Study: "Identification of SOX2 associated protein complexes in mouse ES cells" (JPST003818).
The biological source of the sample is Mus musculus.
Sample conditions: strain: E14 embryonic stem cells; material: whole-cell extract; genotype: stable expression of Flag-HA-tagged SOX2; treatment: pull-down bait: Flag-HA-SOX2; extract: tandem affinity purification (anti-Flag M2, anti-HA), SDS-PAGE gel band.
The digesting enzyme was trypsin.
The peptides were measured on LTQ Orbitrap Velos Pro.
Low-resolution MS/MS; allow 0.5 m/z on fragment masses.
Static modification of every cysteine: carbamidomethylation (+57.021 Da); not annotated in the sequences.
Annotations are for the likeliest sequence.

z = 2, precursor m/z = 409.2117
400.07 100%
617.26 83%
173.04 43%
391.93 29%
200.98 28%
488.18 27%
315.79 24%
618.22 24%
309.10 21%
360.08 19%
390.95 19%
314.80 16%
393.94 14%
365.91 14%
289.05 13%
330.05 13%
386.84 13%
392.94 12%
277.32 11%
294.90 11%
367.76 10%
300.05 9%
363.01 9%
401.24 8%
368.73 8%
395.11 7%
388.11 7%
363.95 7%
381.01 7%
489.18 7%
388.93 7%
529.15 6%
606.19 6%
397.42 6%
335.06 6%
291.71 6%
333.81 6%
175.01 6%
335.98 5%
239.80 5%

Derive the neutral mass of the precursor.
Neutral mass = 2 × (m/z − 1.00728) = 816.409 Da.

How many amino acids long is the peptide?
Number of residues: 7.

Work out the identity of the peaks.
y1+ +R = 175.01, y2+ +N = 289.05, y3+ +A = 360.08, y4+ +Q = 488.18, y5+ +E = 617.26, y5++ = 309.10, b2+ +SL = 200.98, b3+ +E = 330.05, b5+ +QA = 529.15, a2+ = 173.04, parent-H2O++ = 400.07, y4+ 13C = 489.18, y5+ 13C = 618.22

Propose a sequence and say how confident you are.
{"SLEQANR": 0.99}

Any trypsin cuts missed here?
There are none.

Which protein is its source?
Transcription factor E3 (Tfe3, Q64092), residues 414 to 420.

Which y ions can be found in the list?
y1, y2, y3, y4 and y5.